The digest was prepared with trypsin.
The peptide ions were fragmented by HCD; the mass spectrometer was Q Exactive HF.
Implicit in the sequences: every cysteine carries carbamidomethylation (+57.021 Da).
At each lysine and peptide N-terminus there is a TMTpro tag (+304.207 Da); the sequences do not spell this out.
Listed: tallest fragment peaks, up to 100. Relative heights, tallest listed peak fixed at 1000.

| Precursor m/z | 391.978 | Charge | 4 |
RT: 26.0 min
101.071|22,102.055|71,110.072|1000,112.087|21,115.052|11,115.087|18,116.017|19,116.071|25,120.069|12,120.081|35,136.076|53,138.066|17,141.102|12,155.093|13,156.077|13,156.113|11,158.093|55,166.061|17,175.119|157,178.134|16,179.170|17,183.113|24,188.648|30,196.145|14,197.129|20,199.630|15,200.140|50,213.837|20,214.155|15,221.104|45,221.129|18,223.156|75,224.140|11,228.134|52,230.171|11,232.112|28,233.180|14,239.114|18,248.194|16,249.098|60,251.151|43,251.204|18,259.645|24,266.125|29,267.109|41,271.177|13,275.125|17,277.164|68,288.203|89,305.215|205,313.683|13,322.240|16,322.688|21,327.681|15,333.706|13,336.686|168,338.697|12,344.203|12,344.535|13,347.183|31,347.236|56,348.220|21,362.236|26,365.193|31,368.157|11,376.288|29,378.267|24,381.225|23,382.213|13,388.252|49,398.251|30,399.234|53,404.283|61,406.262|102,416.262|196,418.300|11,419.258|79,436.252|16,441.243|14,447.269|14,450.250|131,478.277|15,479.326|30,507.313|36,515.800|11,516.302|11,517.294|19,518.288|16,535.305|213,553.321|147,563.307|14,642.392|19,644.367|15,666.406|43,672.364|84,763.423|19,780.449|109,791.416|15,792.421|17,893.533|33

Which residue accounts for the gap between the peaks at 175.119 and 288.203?
It works out to 113.084, which fits leucine or isoleucine (L/I) (residue mass 113.084).

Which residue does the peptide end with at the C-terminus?
Arginine (R).

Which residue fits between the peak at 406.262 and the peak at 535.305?
That is a gap of 129.043, so it matches glutamate (E) (residue mass 129.043).

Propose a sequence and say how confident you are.
  TEHINIHQLR - confident

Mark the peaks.
101.071 -> immonium Q, 102.055 -> immonium E, 110.072 -> immonium H, 112.087 -> immonium R-NH3, 158.093 -> y1-NH3, 175.119 -> y1, 200.140 -> internal IN-CO, 223.156 -> internal HI-CO, 224.140 -> y7^4, 228.134 -> internal IN, 239.114 -> internal EH-CO, 249.098 -> internal EH-H2O, 251.151 -> internal HI, 266.125 -> internal HQ, 267.109 -> internal EH, 271.177 -> y2-NH3, 277.164 -> y4^2, 288.203 -> y2, 305.215 -> whole tag, 327.681 -> b3-H2O^2, 333.706 -> y5^2, 336.686 -> b3^2, 344.203 -> y8^3, 344.535 -> y8^3 M+1, 365.193 -> internal HIN, 378.267 -> a1, 382.213 -> y6-NH3^2, 398.251 -> y3-H2O, 399.234 -> y3-NH3, 406.262 -> b1, 416.262 -> y3, 441.243 -> b5-H2O^2, 447.269 -> y7^2, 450.250 -> b5^2, 478.277 -> internal HINI, 507.313 -> a2, 515.800 -> y8^2, 516.302 -> y8^2 M+1, 517.294 -> b2-H2O, 535.305 -> b2, 553.321 -> y4, 644.367 -> a3, 666.406 -> y5, 672.364 -> b3, 763.423 -> y6-NH3, 780.449 -> y6, 893.533 -> y7